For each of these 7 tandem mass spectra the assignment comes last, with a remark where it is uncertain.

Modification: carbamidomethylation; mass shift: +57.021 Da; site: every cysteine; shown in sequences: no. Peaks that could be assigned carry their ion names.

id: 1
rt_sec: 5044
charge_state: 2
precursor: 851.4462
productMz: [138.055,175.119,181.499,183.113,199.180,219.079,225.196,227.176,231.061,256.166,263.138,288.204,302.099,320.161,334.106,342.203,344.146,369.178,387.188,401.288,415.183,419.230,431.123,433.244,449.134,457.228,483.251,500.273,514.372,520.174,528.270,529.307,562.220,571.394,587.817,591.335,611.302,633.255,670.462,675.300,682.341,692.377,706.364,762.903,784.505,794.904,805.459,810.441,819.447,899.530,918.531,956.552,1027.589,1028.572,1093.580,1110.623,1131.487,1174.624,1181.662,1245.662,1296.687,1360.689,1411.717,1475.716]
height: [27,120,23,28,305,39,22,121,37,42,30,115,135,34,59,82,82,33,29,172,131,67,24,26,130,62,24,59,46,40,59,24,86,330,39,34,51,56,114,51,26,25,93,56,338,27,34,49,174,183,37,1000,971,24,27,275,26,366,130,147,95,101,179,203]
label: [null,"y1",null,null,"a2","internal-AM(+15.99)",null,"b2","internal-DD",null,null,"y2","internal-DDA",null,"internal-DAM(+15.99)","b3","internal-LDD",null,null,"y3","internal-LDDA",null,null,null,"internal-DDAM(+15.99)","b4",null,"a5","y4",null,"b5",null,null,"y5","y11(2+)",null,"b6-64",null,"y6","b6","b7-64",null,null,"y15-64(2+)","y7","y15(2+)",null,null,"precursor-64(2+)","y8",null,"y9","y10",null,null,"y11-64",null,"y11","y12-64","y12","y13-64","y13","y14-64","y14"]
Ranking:
* ILDDAM(+15.99)AGDNVGLLLR, 99%

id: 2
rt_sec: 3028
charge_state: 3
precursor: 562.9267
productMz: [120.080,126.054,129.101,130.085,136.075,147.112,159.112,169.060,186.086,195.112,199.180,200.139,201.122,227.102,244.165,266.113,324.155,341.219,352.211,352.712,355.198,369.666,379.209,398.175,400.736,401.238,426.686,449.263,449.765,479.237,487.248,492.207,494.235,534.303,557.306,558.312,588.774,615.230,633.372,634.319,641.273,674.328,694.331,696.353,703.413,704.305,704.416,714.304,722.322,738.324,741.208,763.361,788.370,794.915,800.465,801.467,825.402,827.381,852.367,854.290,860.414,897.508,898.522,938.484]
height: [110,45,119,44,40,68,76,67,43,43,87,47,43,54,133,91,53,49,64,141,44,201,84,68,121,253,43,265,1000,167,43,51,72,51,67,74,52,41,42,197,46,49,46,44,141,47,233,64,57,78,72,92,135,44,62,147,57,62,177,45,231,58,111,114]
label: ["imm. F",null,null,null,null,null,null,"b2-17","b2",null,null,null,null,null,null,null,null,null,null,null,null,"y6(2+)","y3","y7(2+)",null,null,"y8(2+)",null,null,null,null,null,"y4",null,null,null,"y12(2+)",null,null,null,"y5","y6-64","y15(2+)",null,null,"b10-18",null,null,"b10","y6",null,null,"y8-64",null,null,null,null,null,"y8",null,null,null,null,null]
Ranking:
* GQGGPGGPGGLGGPM(+15.99)DFGR, 99%

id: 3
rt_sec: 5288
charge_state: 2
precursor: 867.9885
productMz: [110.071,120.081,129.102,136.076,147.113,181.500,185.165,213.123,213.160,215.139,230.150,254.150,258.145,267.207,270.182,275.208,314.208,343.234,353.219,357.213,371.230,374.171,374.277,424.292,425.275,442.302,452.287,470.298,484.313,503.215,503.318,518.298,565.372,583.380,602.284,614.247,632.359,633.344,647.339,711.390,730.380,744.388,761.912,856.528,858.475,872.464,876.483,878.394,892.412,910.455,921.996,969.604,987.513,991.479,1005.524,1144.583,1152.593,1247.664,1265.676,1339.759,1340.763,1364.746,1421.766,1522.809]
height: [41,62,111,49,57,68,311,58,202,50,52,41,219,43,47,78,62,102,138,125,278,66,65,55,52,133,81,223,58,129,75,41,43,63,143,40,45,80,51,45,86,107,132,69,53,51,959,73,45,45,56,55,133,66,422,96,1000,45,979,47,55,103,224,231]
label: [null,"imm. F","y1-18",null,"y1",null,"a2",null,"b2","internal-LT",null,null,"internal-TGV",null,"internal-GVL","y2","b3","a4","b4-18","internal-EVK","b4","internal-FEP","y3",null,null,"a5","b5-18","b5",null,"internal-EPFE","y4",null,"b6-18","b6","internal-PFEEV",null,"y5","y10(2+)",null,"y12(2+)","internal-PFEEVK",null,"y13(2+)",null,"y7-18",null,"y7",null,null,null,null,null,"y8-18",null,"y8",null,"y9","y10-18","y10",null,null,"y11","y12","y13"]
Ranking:
* VLTGVLFEPFEEVKK, 99%

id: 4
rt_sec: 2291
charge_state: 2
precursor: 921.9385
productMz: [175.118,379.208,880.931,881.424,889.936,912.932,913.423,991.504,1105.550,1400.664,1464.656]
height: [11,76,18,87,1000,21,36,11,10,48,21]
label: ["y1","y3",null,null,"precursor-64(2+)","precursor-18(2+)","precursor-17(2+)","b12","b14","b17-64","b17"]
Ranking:
* RGQGGPGGPGGLGGPM(+15.99)DFGR, 60%

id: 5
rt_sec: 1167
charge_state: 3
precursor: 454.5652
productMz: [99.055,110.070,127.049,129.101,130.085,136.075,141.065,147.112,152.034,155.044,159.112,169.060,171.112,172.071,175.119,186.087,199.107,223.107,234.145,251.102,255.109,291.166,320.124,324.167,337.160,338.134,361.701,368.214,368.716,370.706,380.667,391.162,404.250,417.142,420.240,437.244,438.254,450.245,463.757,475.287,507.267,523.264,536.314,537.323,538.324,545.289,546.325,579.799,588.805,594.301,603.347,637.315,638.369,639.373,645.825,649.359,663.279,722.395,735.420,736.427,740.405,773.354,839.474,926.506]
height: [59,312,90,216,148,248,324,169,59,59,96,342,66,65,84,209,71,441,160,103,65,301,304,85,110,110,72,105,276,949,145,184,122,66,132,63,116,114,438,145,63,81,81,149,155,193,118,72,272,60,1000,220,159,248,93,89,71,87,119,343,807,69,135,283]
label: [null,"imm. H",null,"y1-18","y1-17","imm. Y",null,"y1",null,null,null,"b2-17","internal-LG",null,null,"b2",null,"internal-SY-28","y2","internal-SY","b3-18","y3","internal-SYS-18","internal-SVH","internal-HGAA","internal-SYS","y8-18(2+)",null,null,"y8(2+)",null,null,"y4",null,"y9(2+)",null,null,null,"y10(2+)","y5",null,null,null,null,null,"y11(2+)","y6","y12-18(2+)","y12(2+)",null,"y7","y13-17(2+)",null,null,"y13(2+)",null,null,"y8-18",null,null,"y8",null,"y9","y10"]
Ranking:
* ANSYSVHGAALGSK, 99%

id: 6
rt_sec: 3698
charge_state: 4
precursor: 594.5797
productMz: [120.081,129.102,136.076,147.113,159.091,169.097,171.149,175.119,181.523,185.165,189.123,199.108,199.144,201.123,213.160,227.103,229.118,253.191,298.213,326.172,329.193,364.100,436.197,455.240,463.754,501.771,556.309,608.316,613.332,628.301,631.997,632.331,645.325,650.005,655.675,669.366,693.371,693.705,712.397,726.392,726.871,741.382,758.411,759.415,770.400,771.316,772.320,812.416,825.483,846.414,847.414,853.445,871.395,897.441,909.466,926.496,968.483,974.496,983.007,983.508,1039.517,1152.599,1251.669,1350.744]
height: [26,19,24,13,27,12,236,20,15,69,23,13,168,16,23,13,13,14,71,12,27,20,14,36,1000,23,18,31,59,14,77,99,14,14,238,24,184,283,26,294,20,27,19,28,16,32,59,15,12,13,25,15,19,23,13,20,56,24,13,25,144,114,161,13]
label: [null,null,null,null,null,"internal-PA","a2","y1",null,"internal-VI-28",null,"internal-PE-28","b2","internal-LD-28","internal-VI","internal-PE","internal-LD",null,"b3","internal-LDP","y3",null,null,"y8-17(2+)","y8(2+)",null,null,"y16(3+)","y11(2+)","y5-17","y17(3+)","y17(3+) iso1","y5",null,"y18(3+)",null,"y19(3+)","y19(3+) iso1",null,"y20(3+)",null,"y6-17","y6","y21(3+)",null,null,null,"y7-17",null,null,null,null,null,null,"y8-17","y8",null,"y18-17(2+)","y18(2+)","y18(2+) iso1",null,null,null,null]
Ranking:
* VVVIAATNRPEALDPALCRPGR, 99%

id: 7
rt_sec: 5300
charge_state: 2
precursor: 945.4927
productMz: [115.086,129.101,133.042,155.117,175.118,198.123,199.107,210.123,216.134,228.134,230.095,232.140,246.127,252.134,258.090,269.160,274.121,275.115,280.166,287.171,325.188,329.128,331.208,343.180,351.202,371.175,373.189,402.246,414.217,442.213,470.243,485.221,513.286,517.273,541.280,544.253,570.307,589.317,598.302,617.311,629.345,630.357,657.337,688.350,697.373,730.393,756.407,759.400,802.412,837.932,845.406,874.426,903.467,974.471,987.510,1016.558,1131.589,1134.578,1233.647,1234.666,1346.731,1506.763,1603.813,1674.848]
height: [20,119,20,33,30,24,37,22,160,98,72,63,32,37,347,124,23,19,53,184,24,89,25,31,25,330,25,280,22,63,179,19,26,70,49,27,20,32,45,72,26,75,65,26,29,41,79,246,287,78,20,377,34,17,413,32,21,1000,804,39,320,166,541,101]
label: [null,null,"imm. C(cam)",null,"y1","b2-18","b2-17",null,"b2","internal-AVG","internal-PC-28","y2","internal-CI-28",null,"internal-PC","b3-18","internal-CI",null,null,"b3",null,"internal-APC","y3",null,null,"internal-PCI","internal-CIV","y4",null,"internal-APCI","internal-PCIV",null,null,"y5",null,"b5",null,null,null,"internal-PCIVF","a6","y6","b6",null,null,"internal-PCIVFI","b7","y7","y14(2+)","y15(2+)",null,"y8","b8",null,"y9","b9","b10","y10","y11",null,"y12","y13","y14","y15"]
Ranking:
* SKAPCIVFIDEIDAVGR, 99%

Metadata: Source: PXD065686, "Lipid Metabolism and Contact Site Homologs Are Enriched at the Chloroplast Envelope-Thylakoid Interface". The sample material stems from Lathyrus oleraceus. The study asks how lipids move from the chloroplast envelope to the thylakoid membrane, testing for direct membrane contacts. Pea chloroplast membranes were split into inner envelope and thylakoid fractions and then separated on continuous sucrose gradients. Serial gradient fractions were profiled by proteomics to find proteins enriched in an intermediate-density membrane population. The digestion used trypsin. The mass spectrometer used for acquisition was Orbitrap Eclipse.